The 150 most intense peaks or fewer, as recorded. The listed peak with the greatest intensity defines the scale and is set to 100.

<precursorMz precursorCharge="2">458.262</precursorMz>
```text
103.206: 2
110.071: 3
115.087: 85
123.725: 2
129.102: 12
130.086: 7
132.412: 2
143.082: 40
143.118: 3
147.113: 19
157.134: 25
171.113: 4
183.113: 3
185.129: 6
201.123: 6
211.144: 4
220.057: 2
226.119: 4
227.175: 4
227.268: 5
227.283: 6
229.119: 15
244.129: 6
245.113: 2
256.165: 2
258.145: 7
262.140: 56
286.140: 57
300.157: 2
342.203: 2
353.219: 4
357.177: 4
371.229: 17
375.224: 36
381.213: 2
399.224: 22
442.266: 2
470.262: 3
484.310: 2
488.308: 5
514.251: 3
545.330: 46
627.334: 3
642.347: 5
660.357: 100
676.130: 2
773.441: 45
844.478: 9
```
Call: AAIDGLIDK
Chance of being right: 99%
Modified residues: none; Theoretical neutral mass: 914.5073 Da; Matched intensity: 89%; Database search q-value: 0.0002
Fragment annotation:
147.113 → y1
262.140 → y2
375.224 → y3
488.308 → y4
545.330 → y5
660.357 → y6
773.441 → y7
844.478 → y8
143.082 → b2
256.165 → b3
129.102 → y1-H2O
130.086 → y1-NH3
244.129 → y2-H2O
245.113 → y2-NH3
642.347 → y6-H2O
115.087 → a2
143.118 → int(GL-CO)
157.134 → int(AI-CO)
171.113 → int(GL)
185.129 → int(AI)
201.123 → int(ID-CO)
227.175 → int(LI)
229.119 → int(ID)
286.140 → int(IDG)
300.157 → int(AID)
342.203 → int(LID)
357.177 → int(AIDG)
399.224 → int(IDGL)

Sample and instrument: Proteolysis: trypsin. MS2 fragmentation method: HCD.